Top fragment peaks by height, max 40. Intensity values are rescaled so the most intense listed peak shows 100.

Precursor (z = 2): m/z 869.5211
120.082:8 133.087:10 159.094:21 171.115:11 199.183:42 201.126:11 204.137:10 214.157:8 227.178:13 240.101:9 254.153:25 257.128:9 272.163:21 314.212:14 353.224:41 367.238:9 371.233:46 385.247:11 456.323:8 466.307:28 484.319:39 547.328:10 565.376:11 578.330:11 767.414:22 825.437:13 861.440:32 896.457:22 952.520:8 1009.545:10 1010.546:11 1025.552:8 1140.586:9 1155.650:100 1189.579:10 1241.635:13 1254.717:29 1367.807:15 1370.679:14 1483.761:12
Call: AVTVIVPDNQLSLAIGK, 90%
Molecular formula: C78H136N20O24
Error: +13.8 ppm
Cleavages seen: 6 of 16
Observed mass: 1737.028 Da
Interpreted peaks: b2+ 171.115; internal VT 201.126; y2+ 204.137; b3-H2O+ 254.153; b3+ 272.163; internal TVI 314.212; b4-H2O+ 353.224; b4+ 371.233; internal LSLA 385.247; a5+ 456.323; b5-H2O+ 466.307; b5+ 484.319; b6-H2O+ 565.376; y11++ 578.330; y11+ 1155.650; y12+ 1254.717; y13+ 1367.807
Likely also present: IIDSQLSEHQAEGWLEGYTLTGR (3+, m/z 868.44): b2+ 227.178; y5+ 547.328; y7+ 767.414; y8+ 896.457; y9+ 1009.545

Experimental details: Experimental condition: material: bacterial cells; medium: meat simulation medium; time: exponential growth phase. The proteins were cleaved with trypsin. Tandem mass spectra were obtained on Q Exactive HF-X by means of HCD fragmentation.